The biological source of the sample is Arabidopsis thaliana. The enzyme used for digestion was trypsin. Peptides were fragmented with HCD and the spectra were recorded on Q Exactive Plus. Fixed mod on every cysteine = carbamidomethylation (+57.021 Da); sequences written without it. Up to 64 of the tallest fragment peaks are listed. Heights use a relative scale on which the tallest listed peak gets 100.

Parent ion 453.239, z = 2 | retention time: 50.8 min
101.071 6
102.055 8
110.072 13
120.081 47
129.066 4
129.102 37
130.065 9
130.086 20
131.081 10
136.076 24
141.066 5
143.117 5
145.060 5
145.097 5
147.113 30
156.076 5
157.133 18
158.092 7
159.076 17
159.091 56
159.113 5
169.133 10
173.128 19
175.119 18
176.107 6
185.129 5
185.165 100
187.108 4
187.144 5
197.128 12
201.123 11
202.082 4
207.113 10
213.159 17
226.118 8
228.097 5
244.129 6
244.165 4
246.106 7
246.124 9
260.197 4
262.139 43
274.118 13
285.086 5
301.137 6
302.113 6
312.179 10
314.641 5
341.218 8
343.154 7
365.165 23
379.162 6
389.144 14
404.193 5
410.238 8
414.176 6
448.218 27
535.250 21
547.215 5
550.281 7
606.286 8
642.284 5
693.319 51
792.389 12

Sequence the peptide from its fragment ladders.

Converting the precursor at m/z 453.239 (2+) to neutral mass gives 904.463 Da.

Take water plus a proton (19.018) as the start and read the y series from the C-terminus:
y1 147.113: +128.095 = K
y2 262.139: +115.026 = D
y3 448.218: +186.079 = W
y4 535.250: +87.032 = S
y5 606.286: +71.036 = A
y6 693.319: +87.033 = S
y7 792.389: +99.070 = V
Subtract the last y ion from the whole peptide (MH+): 113.08 = L/I

Peptide match IVSASWDK; calc. mass 904.465 Da. Caveat: nothing in these steps tells L from I.

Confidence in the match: 99%
Matched peaks: 185.165 -> a2, 159.091 -> immonium W, 693.319 -> y6, 262.139 -> y2, 129.102 -> y1-H2O, 147.113 -> y1, 448.218 -> y3, 535.250 -> y4, 130.086 -> y1-NH3, 159.076 -> int SA, 213.159 -> b2, 389.144 -> int SWD, 274.118 -> int SW, 792.389 -> y7, 131.081 -> int SA-CO, 246.124 -> int SW-CO, 606.286 -> y5, 246.106 -> int SAS, 302.113 -> int WD, 244.129 -> y2-H2O, 228.097 -> int SAS-H2O, 141.066 -> int SA-H2O, 159.113 -> int VS-CO, 187.108 -> int VS